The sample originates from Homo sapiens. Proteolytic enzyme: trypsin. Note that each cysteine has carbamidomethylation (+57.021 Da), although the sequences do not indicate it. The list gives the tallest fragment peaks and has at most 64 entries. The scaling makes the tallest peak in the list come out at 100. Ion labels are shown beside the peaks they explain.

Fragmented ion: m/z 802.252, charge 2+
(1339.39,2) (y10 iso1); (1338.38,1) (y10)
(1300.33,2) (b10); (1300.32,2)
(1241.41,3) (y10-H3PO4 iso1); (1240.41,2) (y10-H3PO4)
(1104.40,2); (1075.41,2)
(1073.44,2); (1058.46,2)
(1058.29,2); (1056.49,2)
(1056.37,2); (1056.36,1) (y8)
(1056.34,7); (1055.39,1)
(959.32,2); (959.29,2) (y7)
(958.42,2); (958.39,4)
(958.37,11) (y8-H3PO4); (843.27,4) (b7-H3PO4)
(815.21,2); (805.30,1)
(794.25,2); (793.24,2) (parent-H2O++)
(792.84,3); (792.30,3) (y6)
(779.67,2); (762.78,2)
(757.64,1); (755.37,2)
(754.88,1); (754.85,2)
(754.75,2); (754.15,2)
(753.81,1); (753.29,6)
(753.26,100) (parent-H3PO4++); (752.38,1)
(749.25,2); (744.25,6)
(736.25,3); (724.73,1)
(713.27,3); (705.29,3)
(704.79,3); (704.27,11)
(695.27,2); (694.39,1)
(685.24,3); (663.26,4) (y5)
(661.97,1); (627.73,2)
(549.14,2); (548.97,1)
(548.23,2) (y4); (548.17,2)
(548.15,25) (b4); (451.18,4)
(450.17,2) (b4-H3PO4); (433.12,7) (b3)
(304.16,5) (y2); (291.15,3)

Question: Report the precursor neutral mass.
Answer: 1602.489 Da = 2 × (m/z − 1.00728).

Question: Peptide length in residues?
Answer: Length: 12 residues.

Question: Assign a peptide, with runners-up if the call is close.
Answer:
* HQS(+79.97)DPS(+79.97)EDEDER, 99%

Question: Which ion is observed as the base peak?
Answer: The peak at m/z 753.26 is assigned to parent-H3PO4++, which represents the whole peptide after loss of phosphoric acid.

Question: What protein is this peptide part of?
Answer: Serine/threonine-protein kinase Sgk3 (SGK3, Q96BR1), residues 124 to 135.